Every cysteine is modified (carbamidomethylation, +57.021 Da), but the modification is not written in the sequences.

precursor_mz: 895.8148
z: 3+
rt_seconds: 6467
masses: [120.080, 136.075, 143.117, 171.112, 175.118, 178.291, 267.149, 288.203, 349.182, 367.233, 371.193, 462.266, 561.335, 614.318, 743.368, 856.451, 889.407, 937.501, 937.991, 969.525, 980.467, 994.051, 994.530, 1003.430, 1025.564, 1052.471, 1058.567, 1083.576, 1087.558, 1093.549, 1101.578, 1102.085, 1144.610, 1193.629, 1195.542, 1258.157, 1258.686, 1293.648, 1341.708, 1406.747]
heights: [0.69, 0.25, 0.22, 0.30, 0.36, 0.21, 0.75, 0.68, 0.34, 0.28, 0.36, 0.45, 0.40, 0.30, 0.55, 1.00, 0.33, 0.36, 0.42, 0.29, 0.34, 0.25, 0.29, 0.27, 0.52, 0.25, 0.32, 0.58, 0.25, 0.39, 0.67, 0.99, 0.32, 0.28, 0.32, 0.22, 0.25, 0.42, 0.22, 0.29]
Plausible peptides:
#1 AVEALSQIGRPFAYVNILENPDIR | 0.99
Precursor mass error: -2.2 ppm; Explained intensity: 56%; Bonds covered: 14 of 23; Precursor neutral mass: 2684.423 Da; Order not fixed by the main ion series: A1-V2, S6-Q7, G9-R10, P11-V15, N20-D22
Peak annotations: 175.118 y1+ | 288.203 y2+ | 614.318 y5+ | 743.368 y6+ | 856.451 y7+ | 969.525 y8+ | 1083.576 y9+ | 937.501 y16++ | 994.051 y17++ | 1101.578 y19++ | 1193.629 y21++ | 1258.157 y22++ | 171.112 b2+ | 371.193 b4+ | 1025.564 b10+ | 143.117 a2+ | 120.080 imm. F | 136.075 imm. Y | 1102.085 y19++ isotope

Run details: Protein digestion was performed with trypsin. Acquisition: HCD on LTQ Orbitrap.